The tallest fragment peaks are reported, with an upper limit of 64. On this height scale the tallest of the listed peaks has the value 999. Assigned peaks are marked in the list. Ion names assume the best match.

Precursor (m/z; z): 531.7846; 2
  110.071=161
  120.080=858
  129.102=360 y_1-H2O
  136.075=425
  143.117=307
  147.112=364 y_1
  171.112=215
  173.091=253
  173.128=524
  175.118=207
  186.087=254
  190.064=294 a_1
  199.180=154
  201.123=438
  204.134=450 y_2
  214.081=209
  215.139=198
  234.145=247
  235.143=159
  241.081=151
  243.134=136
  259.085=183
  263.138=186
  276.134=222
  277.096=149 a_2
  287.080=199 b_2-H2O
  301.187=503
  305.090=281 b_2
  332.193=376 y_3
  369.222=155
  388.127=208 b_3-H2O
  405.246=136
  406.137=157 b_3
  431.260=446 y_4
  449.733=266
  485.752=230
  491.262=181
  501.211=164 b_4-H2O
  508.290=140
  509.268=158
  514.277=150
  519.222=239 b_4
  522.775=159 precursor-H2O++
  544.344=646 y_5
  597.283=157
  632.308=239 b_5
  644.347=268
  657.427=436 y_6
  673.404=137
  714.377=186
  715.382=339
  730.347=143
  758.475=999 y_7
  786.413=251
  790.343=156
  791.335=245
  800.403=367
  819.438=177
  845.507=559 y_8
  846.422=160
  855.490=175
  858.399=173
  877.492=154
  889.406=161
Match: (+57.02)-C(+57.02)STILVQGK
Confidence: strong, 90%
Chemical formula: C44H79N13O15S
Error: +0.7 ppm
Bonds covered: 8 of 8
Species: Homo sapiens
Residues whose order the peaks leave open: none

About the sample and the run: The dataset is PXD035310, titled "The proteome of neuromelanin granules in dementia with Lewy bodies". The sample under study is from Homo sapiens. Proteins were proteolysed with trypsin. The mass spectrometer used was Orbitrap Fusion Lumos, with HCD as the fragmentation method.